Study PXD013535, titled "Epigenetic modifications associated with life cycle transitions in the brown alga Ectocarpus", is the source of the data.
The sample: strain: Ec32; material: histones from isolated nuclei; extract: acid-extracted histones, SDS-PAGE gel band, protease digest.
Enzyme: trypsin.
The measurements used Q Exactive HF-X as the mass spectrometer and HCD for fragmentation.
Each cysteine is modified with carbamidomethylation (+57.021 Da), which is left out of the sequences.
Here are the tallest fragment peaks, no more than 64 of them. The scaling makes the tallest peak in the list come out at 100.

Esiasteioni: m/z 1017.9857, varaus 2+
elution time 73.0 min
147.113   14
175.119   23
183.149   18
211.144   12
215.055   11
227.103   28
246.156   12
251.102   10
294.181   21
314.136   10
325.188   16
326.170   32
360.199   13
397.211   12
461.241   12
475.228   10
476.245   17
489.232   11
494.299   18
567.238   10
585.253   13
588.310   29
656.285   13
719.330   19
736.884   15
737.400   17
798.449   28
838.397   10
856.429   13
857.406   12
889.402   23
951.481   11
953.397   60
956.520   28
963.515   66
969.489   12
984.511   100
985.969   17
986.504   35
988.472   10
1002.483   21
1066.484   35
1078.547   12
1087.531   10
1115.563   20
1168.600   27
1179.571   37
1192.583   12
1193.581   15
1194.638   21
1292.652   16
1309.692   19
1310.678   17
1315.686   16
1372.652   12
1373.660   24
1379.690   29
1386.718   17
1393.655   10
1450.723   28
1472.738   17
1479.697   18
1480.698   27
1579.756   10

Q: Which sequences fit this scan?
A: {"GDSPEVASLLISM[Oxidation]GADTEAR": "98%"}

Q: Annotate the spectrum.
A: 175.12 = y(1), 246.16 = y(2), 476.25 = y(4), 719.33 = y(7), 953.40 = y(9), 1066.48 = y(10), 1179.57 = y(11), 1292.65 = y(12), 1379.69 = y(13), 1450.72 = y(14), 585.25 = b(6), 656.29 = b(7), 969.49 = b(10), 1373.66 = b(14), 889.40 = y(9)-CH4SO, 1002.48 = y(10)-CH4SO, 1115.56 = y(11)-CH4SO, 1315.69 = y(13)-CH4SO, 1386.72 = y(14)-CH4SO, 567.24 = b(6)-H2O, 838.40 = b(9)-H2O, 951.48 = b(10)-H2O, 314.14 = internal-SPE, 326.17 = internal-PEV, 397.21 = internal-PEVA, 461.24 = internal-LISM[Oxidation]
Likely co-fragmented peptide: RILTANEGEPLNYVSAENDPEGSVSIFK [z=3] - 147.11 = y(1), 294.18 = y(2), 494.30 = y(4), 798.45 = b(7), 963.52 = y(9), 984.51 = b(9), 1078.55 = y(10), 1192.58 = y(11), 1479.70 = y(14)